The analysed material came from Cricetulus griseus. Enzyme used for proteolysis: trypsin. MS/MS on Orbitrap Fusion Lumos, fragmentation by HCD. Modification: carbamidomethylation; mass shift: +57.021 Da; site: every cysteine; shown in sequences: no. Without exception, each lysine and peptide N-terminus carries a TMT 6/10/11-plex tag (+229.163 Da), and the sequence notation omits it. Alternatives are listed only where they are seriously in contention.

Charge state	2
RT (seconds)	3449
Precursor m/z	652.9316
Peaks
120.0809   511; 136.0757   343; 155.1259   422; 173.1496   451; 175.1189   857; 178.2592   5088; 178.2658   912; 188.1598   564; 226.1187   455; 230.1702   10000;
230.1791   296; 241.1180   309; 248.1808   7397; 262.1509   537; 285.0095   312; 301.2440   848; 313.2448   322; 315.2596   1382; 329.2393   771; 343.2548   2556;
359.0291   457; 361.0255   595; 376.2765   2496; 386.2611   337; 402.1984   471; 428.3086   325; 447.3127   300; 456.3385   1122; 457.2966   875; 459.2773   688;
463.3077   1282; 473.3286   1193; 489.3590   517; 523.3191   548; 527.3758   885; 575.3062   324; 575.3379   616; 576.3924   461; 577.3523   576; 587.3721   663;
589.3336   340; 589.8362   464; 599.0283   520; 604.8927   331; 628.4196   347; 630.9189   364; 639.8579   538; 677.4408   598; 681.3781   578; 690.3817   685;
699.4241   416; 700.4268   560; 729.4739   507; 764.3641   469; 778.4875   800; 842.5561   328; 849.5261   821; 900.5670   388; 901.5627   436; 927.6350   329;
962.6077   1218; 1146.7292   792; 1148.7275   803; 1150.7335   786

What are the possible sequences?
IIATTLSK (0.99)

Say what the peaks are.
y1 376.2765
y2 463.3077
y3 576.3924
y4 677.4408
y5 778.4875
y6 849.5261
y7 962.6077
b1 343.2548
b2 456.3385
b3 527.3758
b4 628.4196
b5 729.4739
b6 842.5561
a1 315.2596
whole tag 230.1702

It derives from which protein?
mitogen-activated protein kinase kinase kinase (Map3k5, A0A8C2LRT3), residues 1109 to 1116.